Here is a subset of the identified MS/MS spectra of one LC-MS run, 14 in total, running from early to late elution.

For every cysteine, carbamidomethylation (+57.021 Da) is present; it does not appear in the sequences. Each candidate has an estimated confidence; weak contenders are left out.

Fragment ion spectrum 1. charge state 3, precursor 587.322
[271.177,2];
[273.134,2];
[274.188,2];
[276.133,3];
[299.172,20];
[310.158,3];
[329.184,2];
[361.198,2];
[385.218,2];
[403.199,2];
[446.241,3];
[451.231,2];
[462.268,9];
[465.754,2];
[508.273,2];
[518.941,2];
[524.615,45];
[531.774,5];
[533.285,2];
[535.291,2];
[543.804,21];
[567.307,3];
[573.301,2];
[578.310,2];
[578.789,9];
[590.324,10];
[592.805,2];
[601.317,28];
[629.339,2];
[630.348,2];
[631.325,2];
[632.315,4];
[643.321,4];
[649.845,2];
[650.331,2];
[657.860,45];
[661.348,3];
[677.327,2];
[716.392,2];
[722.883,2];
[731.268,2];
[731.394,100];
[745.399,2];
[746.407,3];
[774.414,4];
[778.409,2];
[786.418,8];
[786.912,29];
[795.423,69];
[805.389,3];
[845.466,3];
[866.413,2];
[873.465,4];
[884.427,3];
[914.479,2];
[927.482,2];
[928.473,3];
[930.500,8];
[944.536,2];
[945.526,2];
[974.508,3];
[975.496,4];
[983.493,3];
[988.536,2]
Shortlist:
1. AVQFIDRPGSVQSTVR, almost certain
Calculated monoisotopic mass: 1758.9377 Da
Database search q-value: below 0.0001
Peak annotations: 274.19 y2+ | 462.27 y4+ | 590.32 y5+ | 930.50 y9+ | 465.75 y9++ | 543.80 y10++ | 601.32 y11++ | 657.86 y12++ | 731.39 y13++ | 795.42 y14++ | 299.17 b3+ | 446.24 b4+ | 649.85 b12++ | 573.30 y5-NH3+ | 535.29 y10-NH3++ | 592.81 y11-NH3++ | 722.88 y13-NH3++ | 786.42 y14-H2O++ | 786.91 y14-NH3++ | 271.18 a3+ | 276.13 internal QF | 385.22 internal IDR

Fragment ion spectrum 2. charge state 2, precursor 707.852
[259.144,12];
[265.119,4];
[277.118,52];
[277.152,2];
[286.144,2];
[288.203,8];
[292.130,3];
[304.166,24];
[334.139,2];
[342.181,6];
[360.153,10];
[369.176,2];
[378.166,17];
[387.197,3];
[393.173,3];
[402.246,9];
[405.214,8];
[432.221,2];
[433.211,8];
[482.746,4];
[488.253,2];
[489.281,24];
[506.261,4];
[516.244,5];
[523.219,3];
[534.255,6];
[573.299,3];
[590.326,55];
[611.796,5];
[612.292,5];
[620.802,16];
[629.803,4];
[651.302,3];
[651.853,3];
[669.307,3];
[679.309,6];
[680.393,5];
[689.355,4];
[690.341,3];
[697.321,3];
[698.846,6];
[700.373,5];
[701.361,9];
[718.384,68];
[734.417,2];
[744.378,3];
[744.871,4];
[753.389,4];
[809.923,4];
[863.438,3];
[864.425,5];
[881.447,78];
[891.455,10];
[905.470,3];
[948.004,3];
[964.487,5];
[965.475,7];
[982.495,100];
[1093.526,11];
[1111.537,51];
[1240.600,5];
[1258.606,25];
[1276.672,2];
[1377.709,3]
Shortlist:
1. GVFETYQTSNLR, almost certain
Calculated monoisotopic mass: 1413.6888 Da
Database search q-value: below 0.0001
Peak annotations: 288.20 y2+ | 402.25 y3+ | 489.28 y4+ | 590.33 y5+ | 718.38 y6+ | 881.45 y7+ | 982.50 y8+ | 1111.54 y9+ | 1258.61 y10+ | 629.80 y10++ | 304.17 b3+ | 433.21 b4+ | 534.26 b5+ | 697.32 b6+ | 573.30 y5-NH3+ | 700.37 y6-H2O+ | 701.36 y6-NH3+ | 863.44 y7-H2O+ | 864.43 y7-NH3+ | 432.22 y7-H2O++ | 964.49 y8-H2O+ | 965.48 y8-NH3+ | 482.75 y8-H2O++ | 1093.53 y9-H2O+ | 620.80 y10-H2O++ | 516.24 b5-H2O+ | 679.31 b6-H2O+ | 405.21 a4+ | 506.26 a5+ | 698.85 precursor-H2O++ | 265.12 internal TY | 277.12 internal FE | 292.13 internal YQ | 360.15 internal FET-H2O | 378.17 internal FET

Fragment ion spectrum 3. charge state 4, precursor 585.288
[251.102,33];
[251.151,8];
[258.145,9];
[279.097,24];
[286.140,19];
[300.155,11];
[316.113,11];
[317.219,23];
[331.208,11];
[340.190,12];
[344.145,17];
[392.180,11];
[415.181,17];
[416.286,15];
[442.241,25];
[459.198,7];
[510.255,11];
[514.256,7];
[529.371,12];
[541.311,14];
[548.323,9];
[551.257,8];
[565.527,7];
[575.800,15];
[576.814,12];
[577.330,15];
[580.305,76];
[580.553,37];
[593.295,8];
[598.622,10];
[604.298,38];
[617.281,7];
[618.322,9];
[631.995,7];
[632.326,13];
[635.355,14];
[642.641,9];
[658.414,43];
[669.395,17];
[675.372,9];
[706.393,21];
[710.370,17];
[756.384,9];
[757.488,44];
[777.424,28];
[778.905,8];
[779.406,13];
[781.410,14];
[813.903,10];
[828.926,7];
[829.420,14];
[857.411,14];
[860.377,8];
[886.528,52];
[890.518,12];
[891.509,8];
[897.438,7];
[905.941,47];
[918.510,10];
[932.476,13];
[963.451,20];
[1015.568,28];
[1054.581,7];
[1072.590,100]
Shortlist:
1. AIDLDPSSAHAHDNLATVYAEK, highly likely
Calculated monoisotopic mass: 2337.1237 Da
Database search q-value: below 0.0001
Peak annotations: 510.26 y4+ | 710.37 y6+ | 781.41 y7+ | 813.90 y15++ | 857.41 y16++ | 905.94 y17++ | 604.30 y17+++ | 963.45 y18++ | 642.64 y18+++ | 756.38 y21+++ | 300.16 b3+ | 258.15 y2-H2O+ | 897.44 y17-NH3++
Likely co-fragmented peptide: RGIDVHTGSAVEKVEHTADGVR, 4+, precursor 584.05. Ions: 331.21 y3+ | 442.24 b4+ | 541.31 b5+ | 618.32 y6+

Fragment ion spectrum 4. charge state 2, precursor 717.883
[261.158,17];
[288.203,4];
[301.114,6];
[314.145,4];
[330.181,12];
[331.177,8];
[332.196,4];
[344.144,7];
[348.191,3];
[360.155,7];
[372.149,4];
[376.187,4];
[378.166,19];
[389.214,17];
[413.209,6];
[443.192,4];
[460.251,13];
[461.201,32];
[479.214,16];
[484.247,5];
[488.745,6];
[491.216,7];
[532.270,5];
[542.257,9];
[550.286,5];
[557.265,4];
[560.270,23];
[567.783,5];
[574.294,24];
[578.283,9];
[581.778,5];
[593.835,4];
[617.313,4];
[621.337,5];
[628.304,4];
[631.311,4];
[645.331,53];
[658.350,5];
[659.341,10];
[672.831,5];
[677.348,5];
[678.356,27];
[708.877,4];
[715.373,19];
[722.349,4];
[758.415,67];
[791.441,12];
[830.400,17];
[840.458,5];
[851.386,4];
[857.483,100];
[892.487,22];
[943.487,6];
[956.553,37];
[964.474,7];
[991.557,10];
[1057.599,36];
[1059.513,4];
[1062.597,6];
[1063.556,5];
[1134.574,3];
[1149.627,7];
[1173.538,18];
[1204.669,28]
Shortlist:
1. TEFTVVLANAGANK, almost certain
Calculated monoisotopic mass: 1433.7514 Da
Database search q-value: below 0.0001
Peak annotations: 261.16 y2+ | 332.20 y3+ | 389.21 y4+ | 460.25 y5+ | 574.29 y6+ | 645.33 y7+ | 758.42 y8+ | 857.48 y9+ | 956.55 y10+ | 1057.60 y11+ | 1204.67 y12+ | 378.17 b3+ | 479.21 b4+ | 578.28 b5+ | 677.35 b6+ | 557.27 y6-NH3+ | 628.30 y7-NH3+ | 840.46 y9-NH3+ | 593.84 y12-H2O++ | 658.35 y13-H2O++ | 360.16 b3-H2O+ | 461.20 b4-H2O+ | 560.27 b5-H2O+ | 659.34 b6-H2O+ | 550.29 a5+ | 708.88 precursor-H2O++ | 314.15 internal ANAG | 330.18 internal FTV-H2O | 348.19 internal FTV
Likely co-fragmented peptide: RTPEKDNYSAVTIGFGEIR, 3+, precursor 718.37. Ions: 288.20 y2+ | 621.34 y5+ | 678.36 y6+ | 791.44 y7+ | 892.49 y8+ | 991.56 y9+ | 1062.60 y10+ | 1149.63 y11+

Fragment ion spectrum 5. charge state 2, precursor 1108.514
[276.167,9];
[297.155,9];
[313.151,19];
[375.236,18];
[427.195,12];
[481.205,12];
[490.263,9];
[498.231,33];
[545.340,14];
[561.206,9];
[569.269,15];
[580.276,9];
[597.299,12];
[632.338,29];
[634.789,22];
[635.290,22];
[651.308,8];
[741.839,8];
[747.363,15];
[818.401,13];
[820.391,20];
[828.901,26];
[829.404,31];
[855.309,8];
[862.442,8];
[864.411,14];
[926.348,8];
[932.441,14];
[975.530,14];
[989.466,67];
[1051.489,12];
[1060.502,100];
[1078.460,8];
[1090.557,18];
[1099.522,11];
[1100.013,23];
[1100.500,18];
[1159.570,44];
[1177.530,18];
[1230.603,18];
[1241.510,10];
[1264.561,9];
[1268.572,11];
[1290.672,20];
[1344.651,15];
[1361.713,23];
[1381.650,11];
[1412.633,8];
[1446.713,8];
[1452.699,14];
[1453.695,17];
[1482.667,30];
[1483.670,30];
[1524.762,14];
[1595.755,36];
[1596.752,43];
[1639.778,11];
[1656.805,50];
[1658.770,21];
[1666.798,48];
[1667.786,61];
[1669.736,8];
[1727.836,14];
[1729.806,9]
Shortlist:
1. DKSDDMYASIDLAMDKIER, highly likely
Calculated monoisotopic mass: 2215.0137 Da
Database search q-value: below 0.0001
Peak annotations: 545.34 y4+ | 862.44 y7+ | 975.53 y8+ | 1090.56 y9+ | 1290.67 y11+ | 1361.71 y12+ | 1524.76 y13+ | 561.21 b5+ | 855.31 b7+ | 926.35 b8+ | 1241.51 b11+ | 313.15 b3-H2O+ | 1099.52 precursor-H2O++ | 1100.01 precursor-NH3++

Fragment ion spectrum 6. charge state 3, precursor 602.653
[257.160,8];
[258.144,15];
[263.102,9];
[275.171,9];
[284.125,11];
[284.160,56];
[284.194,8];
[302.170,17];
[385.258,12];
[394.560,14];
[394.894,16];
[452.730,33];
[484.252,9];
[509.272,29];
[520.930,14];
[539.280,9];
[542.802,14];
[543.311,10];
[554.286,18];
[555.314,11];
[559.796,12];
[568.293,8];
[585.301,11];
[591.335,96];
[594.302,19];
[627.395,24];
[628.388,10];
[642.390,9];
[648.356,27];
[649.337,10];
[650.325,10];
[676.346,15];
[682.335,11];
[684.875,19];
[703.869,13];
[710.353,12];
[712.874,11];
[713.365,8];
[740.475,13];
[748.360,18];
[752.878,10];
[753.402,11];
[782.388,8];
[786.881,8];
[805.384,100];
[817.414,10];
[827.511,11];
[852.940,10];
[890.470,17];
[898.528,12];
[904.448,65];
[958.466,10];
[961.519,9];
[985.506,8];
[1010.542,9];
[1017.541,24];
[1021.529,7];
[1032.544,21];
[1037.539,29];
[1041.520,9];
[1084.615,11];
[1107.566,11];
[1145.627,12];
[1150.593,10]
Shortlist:
1. LSEM[+15.9949]ALLASVVHTYQK, highly likely
Calculated monoisotopic mass: 1804.9393 Da
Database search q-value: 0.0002
Peak annotations: 275.17 y2+ | 539.28 y4+ | 676.35 y5+ | 961.52 y8+ | 1032.54 y9+ | 1145.63 y10+ | 684.88 b13++ | 257.16 y2-H2O+ | 258.14 y2-NH3+ | 302.17 a3+
Likely co-fragmented peptide: STLVGHDTFTK, 2+, precursor 603.31. Ions: 748.36 y6+ | 805.38 y7+ | 904.45 y8+ | 958.47 b9+ | 1017.54 y9+

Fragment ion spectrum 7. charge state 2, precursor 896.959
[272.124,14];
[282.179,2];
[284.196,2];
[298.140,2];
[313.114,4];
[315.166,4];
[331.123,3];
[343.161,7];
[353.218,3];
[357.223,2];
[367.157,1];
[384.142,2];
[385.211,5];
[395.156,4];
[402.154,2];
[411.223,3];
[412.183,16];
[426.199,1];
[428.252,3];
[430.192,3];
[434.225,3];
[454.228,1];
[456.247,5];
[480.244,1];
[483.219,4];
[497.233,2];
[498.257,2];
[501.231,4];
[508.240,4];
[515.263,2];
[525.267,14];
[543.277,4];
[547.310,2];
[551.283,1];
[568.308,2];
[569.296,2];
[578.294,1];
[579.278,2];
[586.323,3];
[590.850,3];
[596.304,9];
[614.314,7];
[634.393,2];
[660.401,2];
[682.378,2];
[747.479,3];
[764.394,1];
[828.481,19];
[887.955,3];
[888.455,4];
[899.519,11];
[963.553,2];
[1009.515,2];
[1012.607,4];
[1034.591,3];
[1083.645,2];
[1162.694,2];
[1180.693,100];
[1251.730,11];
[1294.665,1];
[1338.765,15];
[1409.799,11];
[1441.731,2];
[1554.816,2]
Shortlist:
1. HTIFGEVLSGYDVVEK, highly likely
Calculated monoisotopic mass: 1791.9043 Da
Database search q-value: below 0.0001
Peak annotations: 1009.52 y9+ | 1294.67 y12+ | 1441.73 y13+ | 1554.82 y14+ | 887.96 precursor-H2O++ | 888.46 precursor-NH3++
Likely co-fragmented peptide: GDVIASAPALAPALLSEAK, 2+, precursor 897.50. Ions: 272.12 b3+ | 385.21 b4+ | 434.23 y4+ | 456.25 b5+ | 543.28 b6+ | 547.31 y5+ | 614.31 b7+ | 828.48 y8+ | 899.52 y9+ | 1012.61 y10+ | 1083.65 y11+ | 1180.69 y12+ | 1251.73 y13+ | 1338.77 y14+ | 1409.80 y15+

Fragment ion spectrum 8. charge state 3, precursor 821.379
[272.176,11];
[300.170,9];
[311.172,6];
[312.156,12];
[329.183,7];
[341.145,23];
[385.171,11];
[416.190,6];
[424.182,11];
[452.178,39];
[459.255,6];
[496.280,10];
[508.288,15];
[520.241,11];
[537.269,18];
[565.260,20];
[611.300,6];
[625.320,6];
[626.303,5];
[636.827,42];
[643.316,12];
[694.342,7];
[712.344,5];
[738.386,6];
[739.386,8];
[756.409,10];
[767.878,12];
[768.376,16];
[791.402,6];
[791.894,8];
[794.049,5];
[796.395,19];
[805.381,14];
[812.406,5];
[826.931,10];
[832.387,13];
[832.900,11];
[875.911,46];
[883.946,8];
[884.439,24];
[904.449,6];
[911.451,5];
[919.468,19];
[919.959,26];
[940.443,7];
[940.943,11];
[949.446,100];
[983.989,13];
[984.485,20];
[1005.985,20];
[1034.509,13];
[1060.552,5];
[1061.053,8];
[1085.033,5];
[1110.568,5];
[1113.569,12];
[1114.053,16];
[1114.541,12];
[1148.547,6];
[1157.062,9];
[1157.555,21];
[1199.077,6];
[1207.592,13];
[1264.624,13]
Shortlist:
1. [-17.0265]-QPDQIFSEFDGPRNPQDYLGR, highly likely
Calculated monoisotopic mass: 2461.1299 Da
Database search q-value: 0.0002
Peak annotations: 508.29 y4+ | 312.16 y5++ | 636.83 y11++ | 694.34 y12++ | 767.88 y13++ | 832.39 y14++ | 875.91 y15++ | 949.45 y16++ | 1005.99 y17++ | 452.18 b4+ | 565.26 b5+ | 940.44 y16-H2O++ | 940.94 y16-NH3++ | 424.18 a4+ | 537.27 a5+ | 341.15 internal PDQ | 520.24 internal QDYL | 768.38 y13++ iso1

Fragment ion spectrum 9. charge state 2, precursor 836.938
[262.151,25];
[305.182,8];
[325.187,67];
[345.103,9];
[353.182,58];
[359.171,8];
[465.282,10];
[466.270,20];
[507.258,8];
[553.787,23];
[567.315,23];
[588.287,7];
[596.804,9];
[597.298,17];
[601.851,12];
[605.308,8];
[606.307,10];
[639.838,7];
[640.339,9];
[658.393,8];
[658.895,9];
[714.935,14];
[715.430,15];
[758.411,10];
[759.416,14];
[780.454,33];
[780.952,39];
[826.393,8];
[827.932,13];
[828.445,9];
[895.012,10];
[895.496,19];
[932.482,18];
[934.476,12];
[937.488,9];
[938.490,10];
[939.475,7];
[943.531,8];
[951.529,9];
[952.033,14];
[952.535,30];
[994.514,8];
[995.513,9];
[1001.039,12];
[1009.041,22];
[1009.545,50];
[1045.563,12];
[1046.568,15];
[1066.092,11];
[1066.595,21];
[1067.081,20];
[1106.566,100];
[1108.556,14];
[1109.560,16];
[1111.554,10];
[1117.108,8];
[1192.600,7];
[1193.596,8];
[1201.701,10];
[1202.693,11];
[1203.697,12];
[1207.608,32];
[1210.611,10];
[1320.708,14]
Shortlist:
1. [-17.0265]-QAGILTPNFQLMATGK, highly likely
Calculated monoisotopic mass: 1671.8654 Da
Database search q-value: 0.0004
Peak annotations: 305.18 y3+ | 507.26 y5+ | 1106.57 y10+ | 553.79 y10++ | 1207.61 y11+ | 1320.71 y12+ | 353.18 b4+ | 466.27 b5+ | 567.32 b6+ | 325.19 a4+ | 827.93 precursor-H2O++ | 359.17 internal PNF

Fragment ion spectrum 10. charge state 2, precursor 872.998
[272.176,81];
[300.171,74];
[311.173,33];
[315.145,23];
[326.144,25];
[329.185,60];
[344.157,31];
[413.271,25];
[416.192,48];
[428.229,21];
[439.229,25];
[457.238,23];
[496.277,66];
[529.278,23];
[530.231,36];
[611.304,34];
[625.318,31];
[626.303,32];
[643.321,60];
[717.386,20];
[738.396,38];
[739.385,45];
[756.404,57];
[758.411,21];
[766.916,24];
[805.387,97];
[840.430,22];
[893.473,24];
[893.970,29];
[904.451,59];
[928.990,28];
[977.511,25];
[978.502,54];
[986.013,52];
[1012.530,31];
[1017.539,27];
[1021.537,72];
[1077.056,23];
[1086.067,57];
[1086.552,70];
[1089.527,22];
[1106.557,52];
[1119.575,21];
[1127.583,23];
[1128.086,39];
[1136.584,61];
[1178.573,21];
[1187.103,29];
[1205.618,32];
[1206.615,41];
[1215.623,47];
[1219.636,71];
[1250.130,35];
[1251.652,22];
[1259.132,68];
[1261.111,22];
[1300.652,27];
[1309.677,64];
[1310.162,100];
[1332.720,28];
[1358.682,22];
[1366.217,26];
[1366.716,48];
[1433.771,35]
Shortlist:
1. VLVTLLQTMQDLDKK, highly likely
Calculated monoisotopic mass: 1743.9805 Da
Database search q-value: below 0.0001
Peak annotations: 439.23 y7++ | 978.50 y8+ | 1106.56 y9+ | 1219.64 y10+ | 1332.72 y11+ | 1433.77 y12+ | 717.39 y12++ | 766.92 y13++ | 413.27 b4+ | 1089.53 y9-NH3+ | 758.41 y13-NH3++

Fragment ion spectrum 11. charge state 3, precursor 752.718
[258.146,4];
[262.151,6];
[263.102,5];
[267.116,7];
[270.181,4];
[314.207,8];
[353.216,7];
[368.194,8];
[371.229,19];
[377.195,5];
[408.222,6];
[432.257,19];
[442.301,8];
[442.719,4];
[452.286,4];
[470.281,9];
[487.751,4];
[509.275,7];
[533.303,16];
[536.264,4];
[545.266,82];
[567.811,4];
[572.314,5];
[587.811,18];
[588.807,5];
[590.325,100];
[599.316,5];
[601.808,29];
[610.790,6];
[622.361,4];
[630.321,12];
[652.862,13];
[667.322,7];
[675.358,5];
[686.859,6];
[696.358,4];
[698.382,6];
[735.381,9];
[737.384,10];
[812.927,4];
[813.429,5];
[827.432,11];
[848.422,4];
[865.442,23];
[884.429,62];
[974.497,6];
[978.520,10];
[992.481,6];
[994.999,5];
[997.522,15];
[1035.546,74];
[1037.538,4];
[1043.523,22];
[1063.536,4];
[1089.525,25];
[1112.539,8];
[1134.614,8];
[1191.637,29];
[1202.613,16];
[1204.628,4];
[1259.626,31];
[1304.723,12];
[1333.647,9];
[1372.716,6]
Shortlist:
1. VAPPFKEVEFDIMYGTGISR, almost certain
Calculated monoisotopic mass: 2255.1296 Da
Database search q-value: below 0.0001
Peak annotations: 262.15 y2+ | 432.26 y4+ | 533.30 y5+ | 590.33 y6+ | 377.20 y7++ | 884.43 y8+ | 442.72 y8++ | 1112.54 y10+ | 995.00 y17++ | 1043.52 y18++ | 997.52 b9+ | 1259.63 b11+ | 630.32 b11++ | 1372.72 b12+ | 686.86 b12++ | 258.15 y5-H2O++ | 572.31 y6-H2O+ | 735.38 y7-H2O+ | 368.19 y7-H2O++ | 599.32 internal PPFKE | 698.38 internal PPFKEV
Likely co-fragmented peptide: SILGVGIQDLTGGFK, 2+, precursor 752.92. Ions: 314.21 b3+ | 371.23 b4+ | 408.22 y4+ | 509.28 y5+ | 737.38 y7+ | 865.44 y8+ | 978.52 y9+ | 1035.55 y10+ | 1134.61 y11+ | 1191.64 y12+ | 1304.72 y13+

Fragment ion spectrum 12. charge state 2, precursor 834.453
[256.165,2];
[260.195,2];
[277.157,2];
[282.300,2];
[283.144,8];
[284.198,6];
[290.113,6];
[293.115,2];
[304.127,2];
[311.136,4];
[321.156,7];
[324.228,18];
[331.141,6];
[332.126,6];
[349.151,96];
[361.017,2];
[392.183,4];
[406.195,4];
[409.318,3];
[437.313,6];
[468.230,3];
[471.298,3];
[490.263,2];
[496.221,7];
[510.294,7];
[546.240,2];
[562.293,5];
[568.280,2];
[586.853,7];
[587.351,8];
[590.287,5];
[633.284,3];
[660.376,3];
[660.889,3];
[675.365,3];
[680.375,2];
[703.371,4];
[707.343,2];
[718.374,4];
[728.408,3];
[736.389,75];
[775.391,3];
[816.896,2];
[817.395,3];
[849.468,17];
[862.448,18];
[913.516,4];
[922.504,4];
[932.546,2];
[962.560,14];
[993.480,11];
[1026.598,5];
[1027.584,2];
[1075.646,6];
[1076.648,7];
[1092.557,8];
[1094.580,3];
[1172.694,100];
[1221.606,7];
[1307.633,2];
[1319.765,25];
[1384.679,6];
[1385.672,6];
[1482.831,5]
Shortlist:
1. NAYFPLLIPESYLK, almost certain
Calculated monoisotopic mass: 1666.8970 Da
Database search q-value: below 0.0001
Peak annotations: 260.20 y2+ | 510.29 y4+ | 736.39 y6+ | 849.47 y7+ | 962.56 y8+ | 1075.65 y9+ | 1172.69 y10+ | 586.85 y10++ | 1319.77 y11+ | 1482.83 y12+ | 349.15 b3+ | 496.22 b4+ | 718.37 y6-H2O+ | 331.14 b3-H2O+ | 332.13 b3-NH3+ | 321.16 a3+ | 277.16 internal YL | 324.23 internal PLL | 437.31 internal PLLI | 471.30 internal FPLL | 590.29 internal PESYL | 587.35 y10++ iso1 | 1076.65 y9+ iso1
Likely co-fragmented peptide: VAIYEVMPFWDGLK, 2+, precursor 834.43. Ions: 284.20 b3+ | 862.45 y7+ | 1092.56 y9+ | 1221.61 y10+

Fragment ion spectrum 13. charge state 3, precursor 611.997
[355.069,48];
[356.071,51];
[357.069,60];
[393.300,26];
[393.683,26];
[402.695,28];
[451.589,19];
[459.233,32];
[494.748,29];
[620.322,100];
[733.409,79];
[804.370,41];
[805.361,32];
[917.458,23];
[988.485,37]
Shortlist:
1. HAEFFTALALLGSSIEK, highly likely
Calculated monoisotopic mass: 1832.9672 Da
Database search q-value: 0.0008
Peak annotations: 620.32 y6+ | 733.41 y7+ | 804.37 b7+ | 402.70 b7++ | 917.46 b8+ | 459.23 b8++ | 988.49 b9+ | 494.75 b9++ | 393.68 b7-H2O++

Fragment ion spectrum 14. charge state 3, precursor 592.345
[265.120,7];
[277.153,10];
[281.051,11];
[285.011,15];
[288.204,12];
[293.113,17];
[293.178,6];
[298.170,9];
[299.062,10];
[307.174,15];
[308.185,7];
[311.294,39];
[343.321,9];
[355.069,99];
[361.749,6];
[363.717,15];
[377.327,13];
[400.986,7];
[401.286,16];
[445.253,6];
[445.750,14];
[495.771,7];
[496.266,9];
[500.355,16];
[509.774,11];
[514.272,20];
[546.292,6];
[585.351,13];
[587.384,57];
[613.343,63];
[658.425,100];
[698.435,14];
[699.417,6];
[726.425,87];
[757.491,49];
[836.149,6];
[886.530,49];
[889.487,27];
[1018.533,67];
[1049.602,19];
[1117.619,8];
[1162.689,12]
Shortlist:
1. RGAQTVLYEVASVLLR, almost certain
Calculated monoisotopic mass: 1774.0101 Da
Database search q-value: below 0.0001
Peak annotations: 288.20 y2+ | 401.29 y3+ | 500.36 y4+ | 587.38 y5+ | 658.43 y6+ | 757.49 y7+ | 886.53 y8+ | 1049.60 y9+ | 1162.69 y10+ | 514.27 b5+ | 613.34 b6+ | 307.17 b6++ | 726.43 b7+ | 363.72 b7++ | 889.49 b8+ | 445.25 b8++ | 1018.53 b9+ | 509.77 b9++ | 1117.62 b10+ | 496.27 b5-H2O+ | 298.17 b6-H2O++ | 585.35 a6+ | 698.44 a7+ | 265.12 internal YE-CO | 277.15 internal LY | 293.11 internal YE

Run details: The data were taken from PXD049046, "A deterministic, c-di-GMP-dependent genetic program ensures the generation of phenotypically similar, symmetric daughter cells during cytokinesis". The sample was sourced from Myxococcus xanthus. Experimental condition: material: cells; treatment: biotin 100 µM and cephalexin 35 µg/ml; time: 4 h; medium: 1% CTT liquid medium; extract: streptavidin enrichment of biotinylated proteins, on-bead tryptic digest. The protease here was trypsin. Fragmentation: HCD; instrument: Orbitrap Exploris 480.